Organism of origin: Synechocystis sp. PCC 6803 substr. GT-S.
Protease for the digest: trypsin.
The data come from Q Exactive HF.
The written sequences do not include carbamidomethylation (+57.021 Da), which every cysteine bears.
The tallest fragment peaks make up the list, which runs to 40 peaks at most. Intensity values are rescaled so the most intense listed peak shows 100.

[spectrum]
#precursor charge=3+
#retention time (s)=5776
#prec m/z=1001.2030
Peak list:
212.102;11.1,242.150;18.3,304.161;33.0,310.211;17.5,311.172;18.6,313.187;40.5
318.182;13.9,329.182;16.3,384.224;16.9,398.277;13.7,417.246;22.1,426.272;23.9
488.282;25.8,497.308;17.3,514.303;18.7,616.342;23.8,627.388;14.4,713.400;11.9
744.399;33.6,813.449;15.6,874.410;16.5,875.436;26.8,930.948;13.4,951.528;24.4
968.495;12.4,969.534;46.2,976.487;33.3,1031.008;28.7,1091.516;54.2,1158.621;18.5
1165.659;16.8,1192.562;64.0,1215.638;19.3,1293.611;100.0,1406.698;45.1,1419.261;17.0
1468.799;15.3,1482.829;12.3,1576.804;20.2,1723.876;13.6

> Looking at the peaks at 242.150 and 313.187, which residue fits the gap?
A difference of 71.037 is observed; it matches alanine (A), residue mass 71.037.

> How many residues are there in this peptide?
Residues: 29.

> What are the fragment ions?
[(304.161, "y2+ +ER"), (417.246, "y3+ +L"), (488.282, "y4+ +A"), (616.342, "y5+ +Q"), (744.399, "y6+ +Q"), (875.436, "y7+ +M"), (976.487, "y8+ +T"), (1091.516, "y9+ +D"), (1192.562, "y10+ +T"), (1293.611, "y11+ +T"), (1406.698, "y12+ +L"), (1576.804, "y14+ +GI"), (1723.876, "y15+ +F"), (242.150, "b3+ +GIA"), (313.187, "b4+ +A"), (426.272, "b5+ +I"), (497.308, "b6+ +A"), (813.449, "b9+ +SQT"), (969.534, "b11+ +GV"), (1165.659, "b13+ +PV"), (1482.829, "b16+ +IFG"), (951.528, "b11-H2O+"), (398.277, "a5+"), (310.211, "internal PVI"), (318.182, "internal IFG"), (514.303, "internal PVIFG"), (627.388, "internal PVIFGI")]

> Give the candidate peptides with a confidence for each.
  GIAAIASQTGVPVIFGILTTDTMQQALER - almost certain

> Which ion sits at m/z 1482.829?
The peak at m/z 1482.829 is b16+: the first 16 residues (GIAAIASQTGVPVIFG), charge 1+.